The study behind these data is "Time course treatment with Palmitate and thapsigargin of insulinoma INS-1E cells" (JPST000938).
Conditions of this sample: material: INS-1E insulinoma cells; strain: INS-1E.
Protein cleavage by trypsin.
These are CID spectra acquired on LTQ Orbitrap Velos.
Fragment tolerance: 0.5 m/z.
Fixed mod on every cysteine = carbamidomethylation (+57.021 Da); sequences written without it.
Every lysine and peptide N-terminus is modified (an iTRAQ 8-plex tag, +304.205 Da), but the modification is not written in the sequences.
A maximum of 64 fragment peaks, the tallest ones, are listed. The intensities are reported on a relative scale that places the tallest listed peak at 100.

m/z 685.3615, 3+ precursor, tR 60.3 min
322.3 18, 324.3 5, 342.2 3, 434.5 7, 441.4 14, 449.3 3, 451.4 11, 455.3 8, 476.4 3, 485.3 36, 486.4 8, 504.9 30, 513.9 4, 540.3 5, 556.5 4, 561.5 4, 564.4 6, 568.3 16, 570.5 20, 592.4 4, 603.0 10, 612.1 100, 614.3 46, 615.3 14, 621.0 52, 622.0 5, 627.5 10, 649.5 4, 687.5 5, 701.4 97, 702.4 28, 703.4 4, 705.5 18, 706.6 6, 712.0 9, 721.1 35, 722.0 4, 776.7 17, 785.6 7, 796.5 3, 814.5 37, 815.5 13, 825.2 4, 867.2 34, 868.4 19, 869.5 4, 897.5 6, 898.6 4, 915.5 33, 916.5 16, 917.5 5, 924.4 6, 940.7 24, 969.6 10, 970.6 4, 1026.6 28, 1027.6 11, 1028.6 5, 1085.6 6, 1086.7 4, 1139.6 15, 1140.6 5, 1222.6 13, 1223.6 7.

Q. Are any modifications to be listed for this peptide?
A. No modification to report.

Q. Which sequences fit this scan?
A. EASIYTGITLSEYFR [99%]

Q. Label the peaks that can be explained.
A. 322.3 = y2; 449.3 = y7-H2O 2+; 485.3 = y3; 486.4 = y3 isotope; 504.9 = b7-H2O 2+; 513.9 = b7 2+; 561.5 = b8-H2O 2+; 564.4 = a3; 570.5 = b8 2+; 592.4 = b3; 612.1 = b9-H2O 2+; 614.3 = y4; 615.3 = y4 isotope; 621.0 = b9 2+; 687.5 = b4-H2O; 701.4 = y5; 702.4 = y5 isotope; 705.5 = b4; 706.6 = b4 isotope; 712.0 = b11-H2O 2+; 721.1 = b11 2+; 776.7 = b12-H2O 2+; 785.6 = b12 2+; 796.5 = y6-H2O; 814.5 = y6; 815.5 = y6 isotope; 867.2 = b13 2+; 897.5 = y7-H2O; 898.6 = y7-H2O isotope; 915.5 = y7; 916.5 = y7 isotope; 940.7 = b14 2+; 969.6 = b6; 970.6 = b6 isotope; 1026.6 = b7; 1027.6 = b7 isotope; 1085.6 = y9; 1086.7 = y9 isotope; 1139.6 = b8; 1140.6 = b8 isotope; 1222.6 = b9-H2O; 1223.6 = b9-H2O isotope

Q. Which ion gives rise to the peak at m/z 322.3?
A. Assignment for m/z 322.3: y2, i.e. the last 2 residues (FR), charge 1+.

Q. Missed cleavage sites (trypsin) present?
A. Missed cleavages: none.